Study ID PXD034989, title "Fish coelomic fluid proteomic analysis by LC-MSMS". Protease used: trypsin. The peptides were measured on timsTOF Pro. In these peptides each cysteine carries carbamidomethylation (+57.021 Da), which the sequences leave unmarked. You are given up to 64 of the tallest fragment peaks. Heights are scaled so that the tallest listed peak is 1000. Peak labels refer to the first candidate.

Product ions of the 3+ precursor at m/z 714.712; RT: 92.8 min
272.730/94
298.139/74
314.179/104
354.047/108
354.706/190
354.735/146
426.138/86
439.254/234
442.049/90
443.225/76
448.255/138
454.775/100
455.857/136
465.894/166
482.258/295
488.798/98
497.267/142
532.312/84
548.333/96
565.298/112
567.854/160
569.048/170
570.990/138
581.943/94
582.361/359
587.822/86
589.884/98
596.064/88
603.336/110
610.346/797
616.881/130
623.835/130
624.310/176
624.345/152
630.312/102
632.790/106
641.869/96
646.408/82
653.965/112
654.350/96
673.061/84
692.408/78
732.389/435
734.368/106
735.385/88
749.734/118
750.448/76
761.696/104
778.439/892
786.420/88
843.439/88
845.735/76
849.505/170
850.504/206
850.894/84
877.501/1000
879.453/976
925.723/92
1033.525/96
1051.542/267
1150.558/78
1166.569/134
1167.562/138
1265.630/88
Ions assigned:
| m/z | ion |
|---|---|
| 439.254 | b8^2 |
| 482.258 | int(PAVVD) |
| 488.798 | b9^2 |
| 587.822 | b11-H2O^2 |
| 603.336 | y5 |
| 610.346 | b5 |
| 623.835 | b12-NH3^2 |
| 624.310 | y11-H2O^2 |
| 732.389 | y6 |
| 778.439 | b7 |
| 843.439 | y16-NH3^2 |
| 849.505 | a8 |
| 877.501 | b8 |
| 879.453 | y7 |
| 1033.525 | y9-H2O |
| 1051.542 | y9 |
| 1166.569 | y10 |
| 1265.630 | y11 |
Assignment: RWPAVPAVVDTAFEDLVTR
Confidence: 0.90
Modifications: none
Formula: C98H152N26O28
Monoisotopic mass: 2141.1269 Da
Share of listed intensity explained: 53%
Bond coverage: 8 of 18
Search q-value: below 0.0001
Neutral mass: 2141.114 Da
Residues whose order the peaks leave open: R1-V5, P6-A7, T11-A12, D15-R19